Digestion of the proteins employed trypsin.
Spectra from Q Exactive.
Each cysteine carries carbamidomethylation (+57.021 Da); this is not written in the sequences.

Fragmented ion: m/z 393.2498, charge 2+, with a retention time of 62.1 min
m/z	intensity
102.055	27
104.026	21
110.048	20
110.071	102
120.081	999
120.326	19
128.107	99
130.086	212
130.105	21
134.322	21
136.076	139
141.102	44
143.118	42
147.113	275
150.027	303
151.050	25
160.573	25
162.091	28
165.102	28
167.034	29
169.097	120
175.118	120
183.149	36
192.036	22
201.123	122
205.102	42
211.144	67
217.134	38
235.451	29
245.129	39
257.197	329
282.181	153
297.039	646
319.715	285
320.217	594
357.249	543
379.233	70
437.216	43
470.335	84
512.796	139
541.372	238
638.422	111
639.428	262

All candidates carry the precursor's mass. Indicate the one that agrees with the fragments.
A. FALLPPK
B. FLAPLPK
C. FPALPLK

The answer is C.

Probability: 0.98
Assigned peaks: y1 147.113 | y3 357.249 | y4 470.335 | y5 541.372 | y6 638.422 | y6^2+ 319.715 | b2 245.129 | y1-NH3 130.086 | a2 217.134 | int. PA-CO 141.102 | int. PA 169.097 | int. LP-CO 183.149 | int. LP 211.144 | int. PAL 282.181 | int. PALP 379.233 | Imm-F 120.081